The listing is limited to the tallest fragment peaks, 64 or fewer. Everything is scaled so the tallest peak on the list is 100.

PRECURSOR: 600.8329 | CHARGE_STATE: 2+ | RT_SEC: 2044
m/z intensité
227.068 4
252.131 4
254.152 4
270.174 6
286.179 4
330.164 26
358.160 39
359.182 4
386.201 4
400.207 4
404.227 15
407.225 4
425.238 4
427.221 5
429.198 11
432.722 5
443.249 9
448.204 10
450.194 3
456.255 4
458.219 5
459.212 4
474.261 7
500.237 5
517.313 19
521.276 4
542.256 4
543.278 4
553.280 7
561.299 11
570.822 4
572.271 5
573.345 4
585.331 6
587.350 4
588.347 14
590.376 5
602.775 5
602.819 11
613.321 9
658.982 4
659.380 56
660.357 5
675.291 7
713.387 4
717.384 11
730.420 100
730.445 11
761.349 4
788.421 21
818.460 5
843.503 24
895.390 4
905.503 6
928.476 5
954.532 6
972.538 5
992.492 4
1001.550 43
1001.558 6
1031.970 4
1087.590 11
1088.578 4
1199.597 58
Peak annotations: 404.227 [y3], 517.313 [y4], 588.347 [y5], 659.380 [y6], 730.420 [y7], 843.503 [y8], 972.538 [y9], 1087.590 [y10], 358.160 [b3], 613.321 [b6], 713.387 [y7-NH3], 954.532 [y9-H2O], 330.164 [a3], 429.198 [int DEIA]
Possible identities:
* IDEIAAALQTR, 99%
Modifications: none
Elemental formula: C51H89N15O18
Precursor mass error: +0.2 ppm
Backbone bonds with an ion: 8 of 10
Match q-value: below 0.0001
Protein's organism: Caulobacter vibrioides
Precursor neutral mass: 1199.651 Da

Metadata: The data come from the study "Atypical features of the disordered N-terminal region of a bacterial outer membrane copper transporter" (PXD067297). This sample is of Caulobacter vibrioides NA1000 origin. Sample conditions: strain: NA1000; medium: PYE. Protease for the digest: trypsin. Instrument = timsTOF Pro.